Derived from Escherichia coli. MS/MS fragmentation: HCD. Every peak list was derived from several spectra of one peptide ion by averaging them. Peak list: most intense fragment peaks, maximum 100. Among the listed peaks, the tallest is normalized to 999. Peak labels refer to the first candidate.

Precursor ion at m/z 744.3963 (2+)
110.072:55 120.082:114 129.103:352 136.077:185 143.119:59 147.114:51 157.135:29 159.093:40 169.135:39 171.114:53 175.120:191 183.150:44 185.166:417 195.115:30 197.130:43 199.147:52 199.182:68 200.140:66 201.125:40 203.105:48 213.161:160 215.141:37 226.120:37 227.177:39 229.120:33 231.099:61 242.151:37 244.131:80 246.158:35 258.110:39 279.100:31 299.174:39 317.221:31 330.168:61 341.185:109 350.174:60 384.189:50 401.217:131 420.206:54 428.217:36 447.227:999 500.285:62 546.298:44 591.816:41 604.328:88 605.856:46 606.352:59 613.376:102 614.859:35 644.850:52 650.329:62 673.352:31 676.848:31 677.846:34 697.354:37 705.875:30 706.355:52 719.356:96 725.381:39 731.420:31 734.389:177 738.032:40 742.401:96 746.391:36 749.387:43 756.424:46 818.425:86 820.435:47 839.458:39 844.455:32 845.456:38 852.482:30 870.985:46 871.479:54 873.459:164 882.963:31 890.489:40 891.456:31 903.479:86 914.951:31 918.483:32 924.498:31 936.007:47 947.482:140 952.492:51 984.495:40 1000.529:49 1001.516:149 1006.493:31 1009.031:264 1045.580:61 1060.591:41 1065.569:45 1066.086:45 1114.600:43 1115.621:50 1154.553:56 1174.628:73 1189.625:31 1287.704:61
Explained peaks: y1 at 175.120; a2 at 143.119; b2 at 171.114; y8 at 1060.591; Imm-W at 159.093; b3 at 299.174; b4 at 428.217; y9 at 1189.625; y5 at 731.420
Plausible peptides: {"GLQEITDWIEKR": "90%"}
Elemental formula: C66H106N18O21
Monoisotopic mass: 1486.7780 Da
Intensity explained: 7%
From protein: Esterase FrsA (frsA, P04335)
Location: 401-412
Protein's organism: Escherichia coli
Order not shown by the fragments: G1-L2, I5-D7, W8-K11